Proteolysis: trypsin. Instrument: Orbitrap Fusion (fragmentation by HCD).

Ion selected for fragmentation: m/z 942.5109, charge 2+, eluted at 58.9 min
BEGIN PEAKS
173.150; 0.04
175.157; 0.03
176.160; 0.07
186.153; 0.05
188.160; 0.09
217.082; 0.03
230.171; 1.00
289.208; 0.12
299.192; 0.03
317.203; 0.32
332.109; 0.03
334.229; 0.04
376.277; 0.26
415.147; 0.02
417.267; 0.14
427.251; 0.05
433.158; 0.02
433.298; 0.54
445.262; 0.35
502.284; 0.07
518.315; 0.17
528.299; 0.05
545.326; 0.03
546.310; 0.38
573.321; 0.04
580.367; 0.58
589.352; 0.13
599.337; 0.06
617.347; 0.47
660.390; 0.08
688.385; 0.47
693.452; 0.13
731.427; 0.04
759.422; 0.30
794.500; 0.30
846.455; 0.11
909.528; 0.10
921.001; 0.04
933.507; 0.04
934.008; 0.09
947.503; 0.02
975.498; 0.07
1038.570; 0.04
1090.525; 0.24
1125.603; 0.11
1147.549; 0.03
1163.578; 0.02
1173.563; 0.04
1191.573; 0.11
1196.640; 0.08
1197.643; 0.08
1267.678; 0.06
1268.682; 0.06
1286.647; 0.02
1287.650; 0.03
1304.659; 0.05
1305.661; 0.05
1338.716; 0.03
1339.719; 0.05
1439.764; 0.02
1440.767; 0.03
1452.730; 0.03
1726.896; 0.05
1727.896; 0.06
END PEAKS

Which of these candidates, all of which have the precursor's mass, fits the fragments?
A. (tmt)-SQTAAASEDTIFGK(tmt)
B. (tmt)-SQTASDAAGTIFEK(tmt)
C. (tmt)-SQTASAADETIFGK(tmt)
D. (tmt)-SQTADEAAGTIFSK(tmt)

Pick A, (tmt)-SQTAAASEDTIFGK(tmt). For the b and y ions, the match counts are 23 for A, 8 for B, 17 for C and 8 for D.

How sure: 0.99
What each peak is: 230.171 is intact tag | 580.367 is y3 | 433.298 is y2 | 617.347 is b4 | 688.385 is b5 | 546.310 is b3 | 445.262 is b2 | 317.203 is b1 | 794.500 is y5 | 759.422 is b6 | 376.277 is y1 | 1090.525 is b9 | 518.315 is a3 | 417.267 is a2 | 693.452 is y4 | 589.352 is a4 | 289.208 is a1 | 1191.573 is b10 | 1125.603 is y8 | 846.455 is b7 | 909.528 is y6 | 1197.643 is y9+i | 660.390 is a5 | 1196.640 is y9 | 975.498 is b8 | 1268.682 is y10+i | 599.337 is b4-H2O | 1267.678 is y10 | 427.251 is b2-H2O | 1305.661 is b11+i | 1339.719 is y11+i | 528.299 is b3-H2O | 1304.659 is b11 | 1038.570 is y7 | 731.427 is a6 | 1173.563 is b10-H2O | 933.507 is parent-H2O^2 | 1338.716 is y11 | 217.082 is internal SE | 332.109 is internal SED | 1440.767 is y12+i | 1287.650 is b11-H2O+i | 433.158 is internal SEDT | 1286.647 is b11-H2O | 947.503 is a8 | 1439.764 is y12 | 1163.578 is a10